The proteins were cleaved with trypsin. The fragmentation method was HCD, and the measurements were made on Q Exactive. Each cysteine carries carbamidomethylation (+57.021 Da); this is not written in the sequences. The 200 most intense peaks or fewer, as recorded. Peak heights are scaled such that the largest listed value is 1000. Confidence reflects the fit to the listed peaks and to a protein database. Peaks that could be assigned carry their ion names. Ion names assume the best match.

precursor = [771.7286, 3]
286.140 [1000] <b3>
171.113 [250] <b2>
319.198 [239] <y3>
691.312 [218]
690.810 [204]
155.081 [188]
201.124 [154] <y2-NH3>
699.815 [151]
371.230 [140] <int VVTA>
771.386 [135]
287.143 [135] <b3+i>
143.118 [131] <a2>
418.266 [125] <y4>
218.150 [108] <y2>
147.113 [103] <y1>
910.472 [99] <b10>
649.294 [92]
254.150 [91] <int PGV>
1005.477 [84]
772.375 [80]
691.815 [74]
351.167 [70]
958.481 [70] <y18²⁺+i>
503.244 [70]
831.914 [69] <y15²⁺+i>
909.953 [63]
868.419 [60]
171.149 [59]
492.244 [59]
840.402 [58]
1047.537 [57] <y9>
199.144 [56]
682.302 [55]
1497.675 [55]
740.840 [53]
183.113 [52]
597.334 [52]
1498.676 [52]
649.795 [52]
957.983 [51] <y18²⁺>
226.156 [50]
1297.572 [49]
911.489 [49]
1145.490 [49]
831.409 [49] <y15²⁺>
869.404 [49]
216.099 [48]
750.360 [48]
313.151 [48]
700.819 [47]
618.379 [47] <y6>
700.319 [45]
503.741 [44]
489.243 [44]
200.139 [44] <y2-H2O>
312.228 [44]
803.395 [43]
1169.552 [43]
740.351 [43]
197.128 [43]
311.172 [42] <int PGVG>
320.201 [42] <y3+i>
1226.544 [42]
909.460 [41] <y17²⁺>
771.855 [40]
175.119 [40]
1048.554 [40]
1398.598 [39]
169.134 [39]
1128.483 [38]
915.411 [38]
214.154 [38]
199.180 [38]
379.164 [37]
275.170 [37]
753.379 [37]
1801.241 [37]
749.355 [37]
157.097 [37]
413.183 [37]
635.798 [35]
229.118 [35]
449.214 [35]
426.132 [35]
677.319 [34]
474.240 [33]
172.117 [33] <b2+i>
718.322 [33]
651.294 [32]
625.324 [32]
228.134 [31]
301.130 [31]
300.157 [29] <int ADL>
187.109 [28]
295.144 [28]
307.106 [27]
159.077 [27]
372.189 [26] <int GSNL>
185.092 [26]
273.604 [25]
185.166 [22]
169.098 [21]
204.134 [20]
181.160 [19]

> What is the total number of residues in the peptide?
22 residues.

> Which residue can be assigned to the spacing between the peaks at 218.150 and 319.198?
gap=101.048; residue=threonine (T); residue mass=101.048

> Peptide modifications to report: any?
No, none.

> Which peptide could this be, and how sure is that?
VADLPGVGSNLQDHYETVVTAK
Probability correct: 99%

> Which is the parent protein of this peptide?
Oxygen-dependent choline dehydrogenase (MMYC01_203429, A0A175W912), residues 395 to 416.